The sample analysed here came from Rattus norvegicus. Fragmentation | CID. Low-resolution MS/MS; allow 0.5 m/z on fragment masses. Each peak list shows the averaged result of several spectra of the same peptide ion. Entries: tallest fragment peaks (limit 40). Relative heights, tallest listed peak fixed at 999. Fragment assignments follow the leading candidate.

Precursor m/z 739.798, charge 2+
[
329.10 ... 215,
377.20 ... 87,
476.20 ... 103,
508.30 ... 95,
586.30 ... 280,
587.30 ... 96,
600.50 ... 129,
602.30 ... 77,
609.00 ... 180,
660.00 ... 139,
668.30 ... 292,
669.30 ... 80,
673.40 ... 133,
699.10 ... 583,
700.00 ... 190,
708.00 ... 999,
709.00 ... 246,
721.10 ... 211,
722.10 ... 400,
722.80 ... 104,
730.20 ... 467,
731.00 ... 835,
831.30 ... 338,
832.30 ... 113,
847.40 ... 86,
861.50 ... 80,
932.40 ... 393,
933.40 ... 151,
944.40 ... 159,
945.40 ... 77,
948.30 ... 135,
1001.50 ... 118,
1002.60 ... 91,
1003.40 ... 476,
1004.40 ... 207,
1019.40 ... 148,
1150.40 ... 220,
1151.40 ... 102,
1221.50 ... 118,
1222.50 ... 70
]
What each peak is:
377.20	y3
508.30	y4
668.30	y5
831.30	y6
932.40	y7
1003.40	y8
1150.40	y9
1221.50	y10
660.00	y11++
329.10	b3
476.20	b4
602.30	y10-H2O++
731.00	precursor-H2O++
669.30	y5 isotope
832.30	y6 isotope
933.40	y7 isotope
1004.40	y8 isotope
1151.40	y9 isotope
1222.50	y10 isotope
Best match: C(cam)PAM(ox)ATYC(cam)MTTR
Match probability: 0.99
Calculated mass: 1477.5822 Da
Residues whose order the peaks leave open: T10-R12